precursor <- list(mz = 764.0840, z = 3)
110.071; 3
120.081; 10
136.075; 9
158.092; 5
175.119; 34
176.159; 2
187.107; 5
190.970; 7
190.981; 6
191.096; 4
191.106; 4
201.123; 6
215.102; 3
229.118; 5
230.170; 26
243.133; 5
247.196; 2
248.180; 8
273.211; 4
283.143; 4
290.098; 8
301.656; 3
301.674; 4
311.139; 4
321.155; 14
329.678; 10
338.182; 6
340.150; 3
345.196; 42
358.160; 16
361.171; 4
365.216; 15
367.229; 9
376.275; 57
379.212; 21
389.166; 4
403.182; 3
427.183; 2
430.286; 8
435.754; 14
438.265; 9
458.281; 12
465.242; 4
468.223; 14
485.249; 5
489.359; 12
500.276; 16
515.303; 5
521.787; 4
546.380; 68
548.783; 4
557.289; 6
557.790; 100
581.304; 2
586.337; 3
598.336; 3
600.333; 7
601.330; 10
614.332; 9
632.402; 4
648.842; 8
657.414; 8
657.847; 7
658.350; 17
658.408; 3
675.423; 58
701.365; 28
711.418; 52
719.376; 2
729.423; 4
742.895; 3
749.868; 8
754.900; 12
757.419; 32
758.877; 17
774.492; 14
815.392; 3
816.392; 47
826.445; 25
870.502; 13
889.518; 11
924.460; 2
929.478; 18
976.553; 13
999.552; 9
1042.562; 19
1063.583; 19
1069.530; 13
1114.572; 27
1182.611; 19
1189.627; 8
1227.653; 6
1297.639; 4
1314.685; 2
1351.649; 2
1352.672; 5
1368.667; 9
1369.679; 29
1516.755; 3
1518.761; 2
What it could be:
  [TMT6plex]-HAYGVLEDISSDVEGLK[TMT6plex] 0.99
Modifications: a TMT 6/10/11-plex tag on the N-terminus and a TMT 6/10/11-plex tag on K17
Formula: C96[13C]8H166N22[15N]2O33
Monoisotopic mass: 2289.2258 Da
Cleavages seen: 16 of 16
From protein: Uncharacterized protein (DQK91_14595, A0A6P1ZHZ6)
Protein positions: 111-127
Residues the ladder does not order: none
Peaks accounted for:
imm(H): 110.071
imm(Y): 136.075
internal-DV-CO: 187.107
internal-IS: 201.123
internal-DV: 215.102
internal-DI: 229.118
cleaved tag: 230.170
internal-LE: 243.133
internal-SSD: 290.098
b4++: 329.678
internal-LED-H2O: 340.150
internal-LED: 358.160
b1: 367.229
y1: 376.275
b5++: 379.212
internal-SSDV: 389.166
internal-DISS: 403.182
b6++: 435.754
b2: 438.265
y2: 489.359
b7++: 500.276
y3: 546.380
b8-H2O++: 548.783
b8++: 557.790
b3: 601.330
b9++: 614.332
b10-H2O++: 648.842
y4-H2O: 657.414
b10++: 657.847
b4: 658.350
y4: 675.423
b11++: 701.365
a5: 729.423
b12-H2O++: 749.868
b5: 757.419
b12++: 758.877
y5: 774.492
b6: 870.502
y6: 889.518
y7: 976.553
b7: 999.552
y8: 1063.583
b8: 1114.572
b9: 1227.653
b10: 1314.685
b12: 1516.755
Probable co-eluting peptide: [TMT6plex]-DLGADDLIFYR/2 at m/z 763.91, with y1 175.119, y2 338.182, b2 458.281, y3 485.249, b3 515.303, b4 586.337, y4 598.336, y5 711.418, b6 816.392, y6 826.445, b7 929.478, b8 1042.562, y9 1069.530, y10 1182.611, b9 1189.627

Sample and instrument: The sample is from Oceanidesulfovibrio marinus. Experimental condition: run type: fraction series; strain: CS1; material: cells. The digestion used trypsin. Fragmentation: HCD; instrument: Q Exactive Plus.